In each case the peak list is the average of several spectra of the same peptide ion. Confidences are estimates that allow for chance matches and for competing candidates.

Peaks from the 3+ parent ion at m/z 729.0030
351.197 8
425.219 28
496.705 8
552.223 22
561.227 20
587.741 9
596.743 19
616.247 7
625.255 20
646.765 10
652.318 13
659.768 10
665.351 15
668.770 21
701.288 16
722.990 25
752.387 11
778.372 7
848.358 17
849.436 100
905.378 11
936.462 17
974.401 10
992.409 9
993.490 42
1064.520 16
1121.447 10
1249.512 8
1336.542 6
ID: GGTHNSFFGSEAGSPSGASVFGK 99%
Modified residues: none; Chemical formula: C95H137N27O33; Monoisotopic mass: 2183.9872 Da; Matched intensity: 94%; Backbone bonds with an ion: 11 of 22
Ions assigned:
849.436 → y9
993.490 → y11
425.219 → y9++
722.990 → p-H2O+++
552.223 → b11-H2O++
668.770 → b14++
625.255 → b13++
561.227 → b11++
596.743 → b12++
848.358 → b8
936.462 → y10
1064.520 → y12
701.288 → b7
665.351 → y7
752.387 → y8
905.378 → b9
974.401 → b10-H2O
1121.447 → b11
659.768 → b14-H2O++
587.741 → b12-H2O++
992.409 → b10
496.705 → b10++
1249.512 → b13
351.197 → y3
616.247 → b13-H2O++
1336.542 → b14

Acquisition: In terms of species, the sample is from Zea mays. Fragmented by CID.